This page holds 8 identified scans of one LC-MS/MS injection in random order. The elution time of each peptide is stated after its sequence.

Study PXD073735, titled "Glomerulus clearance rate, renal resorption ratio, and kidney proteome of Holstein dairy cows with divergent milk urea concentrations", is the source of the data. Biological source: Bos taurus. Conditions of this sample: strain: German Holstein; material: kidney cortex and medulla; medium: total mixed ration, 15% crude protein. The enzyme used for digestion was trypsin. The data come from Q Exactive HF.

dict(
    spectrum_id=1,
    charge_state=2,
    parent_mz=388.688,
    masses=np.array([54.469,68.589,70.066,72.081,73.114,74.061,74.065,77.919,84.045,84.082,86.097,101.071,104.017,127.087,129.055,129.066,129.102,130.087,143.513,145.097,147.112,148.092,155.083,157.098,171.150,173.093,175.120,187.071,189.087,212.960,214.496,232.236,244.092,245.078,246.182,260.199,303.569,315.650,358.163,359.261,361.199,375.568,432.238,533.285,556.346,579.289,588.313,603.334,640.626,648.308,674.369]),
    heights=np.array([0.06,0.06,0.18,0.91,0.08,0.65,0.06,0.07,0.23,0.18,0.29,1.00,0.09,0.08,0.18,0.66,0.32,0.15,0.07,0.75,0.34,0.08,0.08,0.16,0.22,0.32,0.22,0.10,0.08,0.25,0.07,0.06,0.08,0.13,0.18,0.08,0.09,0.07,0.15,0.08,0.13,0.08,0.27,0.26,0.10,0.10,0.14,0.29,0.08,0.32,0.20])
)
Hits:
* GADTAWR | almost certain, 98%
Peak assignments:
immonium T 74.061
a2 101.071
b2 129.066
y1 175.120
b3 244.092
y5-H2O²⁺ 315.650
y2 361.199
y3 432.238
y4 533.285
y5 648.308
Elution time: 20.1 minutes

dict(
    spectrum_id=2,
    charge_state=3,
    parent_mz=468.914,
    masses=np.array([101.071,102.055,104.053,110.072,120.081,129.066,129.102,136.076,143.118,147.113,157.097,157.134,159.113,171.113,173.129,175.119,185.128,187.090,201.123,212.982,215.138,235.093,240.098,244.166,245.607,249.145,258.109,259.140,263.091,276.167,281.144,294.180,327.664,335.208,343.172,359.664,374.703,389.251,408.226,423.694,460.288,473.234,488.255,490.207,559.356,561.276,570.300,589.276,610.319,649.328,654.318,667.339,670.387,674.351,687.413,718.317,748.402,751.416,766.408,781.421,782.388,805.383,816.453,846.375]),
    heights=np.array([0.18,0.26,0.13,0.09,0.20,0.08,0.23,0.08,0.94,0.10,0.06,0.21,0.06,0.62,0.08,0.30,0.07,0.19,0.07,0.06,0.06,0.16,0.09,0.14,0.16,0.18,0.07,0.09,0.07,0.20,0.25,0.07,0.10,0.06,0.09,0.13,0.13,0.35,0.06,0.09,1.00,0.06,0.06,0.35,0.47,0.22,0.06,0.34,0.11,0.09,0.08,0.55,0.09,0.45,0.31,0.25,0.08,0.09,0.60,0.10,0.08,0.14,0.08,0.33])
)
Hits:
* ARDM[Oxidation]VEQVAITR | almost certain, 99%
Peak assignments:
immonium Q 101.071
immonium E 102.055
immonium M 104.053
int VA-CO 143.118
int AI-CO 157.134
int VA 171.113
y1 175.119
int AI 185.128
int IT 215.138
int EQ-H2O 240.098
b4²⁺ 245.607
int EQ 258.109
y2-NH3 259.140
y2 276.167
y6-H2O²⁺ 335.208
b3 343.172
b6²⁺ 359.664
y3 389.251
b7²⁺ 423.694
y4 460.288
b4 490.207
y5 559.356
b5 589.276
b6-CH4SO 654.318
y6-NH3 670.387
y6 687.413
b6 718.317
y7 816.453
b7 846.375
Elution time: 27.0 minutes

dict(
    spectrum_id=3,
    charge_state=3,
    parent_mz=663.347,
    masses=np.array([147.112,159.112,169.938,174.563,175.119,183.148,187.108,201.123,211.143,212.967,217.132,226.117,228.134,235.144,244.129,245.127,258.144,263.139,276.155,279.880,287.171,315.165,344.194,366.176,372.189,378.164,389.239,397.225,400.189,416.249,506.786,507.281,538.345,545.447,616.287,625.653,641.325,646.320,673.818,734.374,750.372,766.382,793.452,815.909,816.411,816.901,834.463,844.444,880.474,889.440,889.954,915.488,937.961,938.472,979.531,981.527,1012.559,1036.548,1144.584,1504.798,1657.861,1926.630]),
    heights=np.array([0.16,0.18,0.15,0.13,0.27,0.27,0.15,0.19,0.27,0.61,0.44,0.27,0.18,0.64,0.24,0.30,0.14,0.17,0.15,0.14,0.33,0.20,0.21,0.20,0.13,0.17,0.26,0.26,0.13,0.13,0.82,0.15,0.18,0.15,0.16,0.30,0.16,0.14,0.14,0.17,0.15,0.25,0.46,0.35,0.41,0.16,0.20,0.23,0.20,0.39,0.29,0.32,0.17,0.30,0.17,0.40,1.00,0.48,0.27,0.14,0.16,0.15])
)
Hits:
* IPFVYSHYTSPGHIIEK | almost certain, 99%
Peak assignments:
y1 147.112
a2 183.148
b2 211.143
y2-H2O 258.144
y2 276.155
int PFV 344.194
y3 389.239
y7²⁺ 397.225
y16³⁺ 625.653
y11²⁺ 641.325
y13²⁺ 766.382
y7 793.452
y14²⁺ 815.909
y14²⁺ isotope 816.411
b7 844.444
y8 880.474
y15²⁺ 889.440
y16²⁺ 937.961
y9 981.527
y10 1144.584
Elution time: 55.2 minutes

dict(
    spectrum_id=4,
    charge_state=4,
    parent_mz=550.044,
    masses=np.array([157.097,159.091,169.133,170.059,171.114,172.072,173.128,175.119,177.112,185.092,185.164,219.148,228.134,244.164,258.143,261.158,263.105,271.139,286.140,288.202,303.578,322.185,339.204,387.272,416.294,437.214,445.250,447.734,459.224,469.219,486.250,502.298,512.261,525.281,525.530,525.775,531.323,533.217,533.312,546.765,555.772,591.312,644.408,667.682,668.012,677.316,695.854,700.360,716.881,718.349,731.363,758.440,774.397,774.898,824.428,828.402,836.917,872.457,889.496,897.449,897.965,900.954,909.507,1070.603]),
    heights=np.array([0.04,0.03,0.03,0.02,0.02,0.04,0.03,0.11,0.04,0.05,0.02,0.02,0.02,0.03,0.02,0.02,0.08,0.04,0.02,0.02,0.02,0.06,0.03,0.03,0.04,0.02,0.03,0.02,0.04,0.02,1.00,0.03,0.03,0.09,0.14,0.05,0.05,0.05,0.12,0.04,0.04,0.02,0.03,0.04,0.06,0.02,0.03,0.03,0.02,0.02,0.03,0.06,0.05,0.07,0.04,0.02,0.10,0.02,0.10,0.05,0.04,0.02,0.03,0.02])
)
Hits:
* VPSIKPNAGEESVMNLDKLR | almost certain, 99%
Peak assignments:
a2 169.133
y1 175.119
y2 288.202
y3 416.294
y7²⁺ 445.250
y19⁴⁺ 525.281
y19⁴⁺ isotope 525.530
y4 531.323
y5 644.408
y18³⁺ 667.682
y18³⁺ isotope 668.012
y12²⁺ 695.854
y13²⁺ 731.363
y6 758.440
y15-NH3²⁺ 828.402
y15²⁺ 836.917
y7-NH3 872.457
y7 889.496
y16²⁺ 900.954
Elution time: 52.1 minutes

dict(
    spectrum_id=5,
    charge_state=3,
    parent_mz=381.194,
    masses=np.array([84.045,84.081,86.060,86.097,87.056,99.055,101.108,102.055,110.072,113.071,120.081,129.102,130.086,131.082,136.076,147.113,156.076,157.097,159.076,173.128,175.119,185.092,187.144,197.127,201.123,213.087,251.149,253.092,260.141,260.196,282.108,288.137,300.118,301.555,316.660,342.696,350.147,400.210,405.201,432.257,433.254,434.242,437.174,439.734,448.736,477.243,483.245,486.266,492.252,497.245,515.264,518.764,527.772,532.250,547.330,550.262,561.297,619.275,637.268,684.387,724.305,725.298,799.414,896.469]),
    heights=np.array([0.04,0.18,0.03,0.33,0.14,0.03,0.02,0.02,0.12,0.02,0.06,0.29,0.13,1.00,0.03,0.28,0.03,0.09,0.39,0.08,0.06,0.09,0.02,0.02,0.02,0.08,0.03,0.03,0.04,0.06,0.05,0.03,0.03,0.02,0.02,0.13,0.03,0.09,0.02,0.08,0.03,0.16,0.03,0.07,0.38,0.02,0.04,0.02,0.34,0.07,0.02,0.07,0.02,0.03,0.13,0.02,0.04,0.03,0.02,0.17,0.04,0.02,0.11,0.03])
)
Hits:
* SASPDHIC[Propionamide]IK | almost certain, 99%
Peak assignments:
immonium K-NH3 84.081
immonium L/I 86.097
immonium K 101.108
immonium H 110.072
y1-H2O 129.102
y1-NH3 130.086
a2 131.082
y1 147.113
int SP-CO 157.097
b2 159.076
int SP 185.092
int PD 213.087
int HI 251.149
int DH 253.092
int IC[Propionamide]-CO 260.141
y2 260.196
int SPD-H2O 282.108
int IC[Propionamide] 288.137
int SPD 300.118
y5²⁺ 342.696
int PDH 350.147
y6²⁺ 400.210
y3 434.242
y7-H2O²⁺ 439.734
y7²⁺ 448.736
y8-H2O²⁺ 483.245
y8²⁺ 492.252
y9-H2O²⁺ 518.764
y9²⁺ 527.772
y4 547.330
y5 684.387
y6 799.414
y7 896.469
Elution time: 23.5 minutes

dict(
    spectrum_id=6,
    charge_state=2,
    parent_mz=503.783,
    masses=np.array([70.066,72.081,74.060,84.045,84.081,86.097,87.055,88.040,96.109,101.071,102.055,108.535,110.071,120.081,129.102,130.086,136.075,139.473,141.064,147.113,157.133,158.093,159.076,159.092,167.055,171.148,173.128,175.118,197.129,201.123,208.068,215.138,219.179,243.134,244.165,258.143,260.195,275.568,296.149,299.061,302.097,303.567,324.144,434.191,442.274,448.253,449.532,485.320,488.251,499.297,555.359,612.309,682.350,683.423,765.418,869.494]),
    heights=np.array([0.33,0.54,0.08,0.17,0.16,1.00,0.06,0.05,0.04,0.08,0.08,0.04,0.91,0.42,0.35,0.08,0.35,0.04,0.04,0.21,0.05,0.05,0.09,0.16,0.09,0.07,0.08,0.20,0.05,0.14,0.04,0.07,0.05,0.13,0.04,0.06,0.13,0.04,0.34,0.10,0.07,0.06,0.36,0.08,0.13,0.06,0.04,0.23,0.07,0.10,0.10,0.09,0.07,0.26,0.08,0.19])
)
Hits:
* HWQLPLGR | almost certain, 99%
Peak assignments:
immonium P 70.066
immonium Q-NH3 84.045
immonium L/I 86.097
immonium Q 101.071
immonium H 110.071
y1-NH3 158.093
immonium W 159.092
y1 175.118
a2 296.149
b2 324.144
b3-H2O 434.191
y4 442.274
y5 555.359
y6 683.423
y7 869.494
Elution time: 48.3 minutes

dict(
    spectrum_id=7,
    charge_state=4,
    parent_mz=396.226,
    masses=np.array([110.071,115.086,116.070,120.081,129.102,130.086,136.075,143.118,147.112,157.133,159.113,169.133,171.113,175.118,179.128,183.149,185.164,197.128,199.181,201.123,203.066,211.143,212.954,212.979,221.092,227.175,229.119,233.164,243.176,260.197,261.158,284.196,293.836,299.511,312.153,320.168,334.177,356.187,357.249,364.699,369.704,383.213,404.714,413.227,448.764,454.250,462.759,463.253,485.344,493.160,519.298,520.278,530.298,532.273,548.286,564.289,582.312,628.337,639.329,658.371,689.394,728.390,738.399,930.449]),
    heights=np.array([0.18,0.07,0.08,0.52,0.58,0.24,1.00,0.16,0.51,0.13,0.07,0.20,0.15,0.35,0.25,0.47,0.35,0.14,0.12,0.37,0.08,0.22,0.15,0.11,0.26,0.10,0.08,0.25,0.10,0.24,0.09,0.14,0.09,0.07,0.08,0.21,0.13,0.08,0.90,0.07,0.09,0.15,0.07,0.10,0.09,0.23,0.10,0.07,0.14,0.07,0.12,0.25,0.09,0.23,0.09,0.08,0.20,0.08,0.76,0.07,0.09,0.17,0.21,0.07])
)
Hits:
* KKDLDQPVDSVPLK | almost certain, 99%
Peak assignments:
b2²⁺ 129.102
y1-NH3 130.086
y1 147.112
y3²⁺ 179.128
y2 260.197
int PVD 312.153
b6-NH3²⁺ 356.187
y3 357.249
b6²⁺ 364.699
b7-NH3²⁺ 404.714
b7²⁺ 413.227
b8-NH3²⁺ 454.250
b8²⁺ 462.759
b9²⁺ 520.278
y6 658.371
b6 728.390
Probably co-isolated: YGLLVGGAAAHR, charge 3, m/z 395.56; its peaks: y1 175.118, b2 221.092, b3 334.177, y3 383.213, y6 582.312, y7 639.329, y8 738.399
Elution time: 34.0 minutes

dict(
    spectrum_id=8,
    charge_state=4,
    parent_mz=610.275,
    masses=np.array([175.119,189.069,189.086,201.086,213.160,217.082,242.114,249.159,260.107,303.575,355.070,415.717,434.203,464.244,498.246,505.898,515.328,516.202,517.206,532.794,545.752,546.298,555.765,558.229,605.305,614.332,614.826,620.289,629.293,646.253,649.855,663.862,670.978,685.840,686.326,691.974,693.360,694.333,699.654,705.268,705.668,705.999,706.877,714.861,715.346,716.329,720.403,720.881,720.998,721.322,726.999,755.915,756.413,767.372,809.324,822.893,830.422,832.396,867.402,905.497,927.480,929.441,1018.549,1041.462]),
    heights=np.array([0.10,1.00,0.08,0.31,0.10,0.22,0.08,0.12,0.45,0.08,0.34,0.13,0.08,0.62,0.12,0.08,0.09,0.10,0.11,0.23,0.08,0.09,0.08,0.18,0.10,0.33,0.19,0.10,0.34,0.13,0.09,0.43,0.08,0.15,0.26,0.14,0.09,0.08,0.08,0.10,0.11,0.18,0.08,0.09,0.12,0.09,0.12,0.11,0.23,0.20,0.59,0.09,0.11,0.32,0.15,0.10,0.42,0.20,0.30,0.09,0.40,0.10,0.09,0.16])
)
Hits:
* MGAPGSGM[Oxidation]AEYLFDKHTLGHSES | almost certain, 99%
Peak assignments:
b2 189.069
y2-H2O 217.082
int PGS 242.114
b3 260.107
y8²⁺ 434.203
y9²⁺ 498.246
y5 516.202
int PGSGM[Oxidation]A 517.206
y10²⁺ 555.765
b7 558.229
y11-H2O²⁺ 620.289
y6 629.293
y12²⁺ 685.840
b8 705.268
y20³⁺ 726.999
y13²⁺ 767.372
y14-H2O²⁺ 822.893
y8 867.402
y19²⁺ 1041.462
Elution time: 49.1 minutes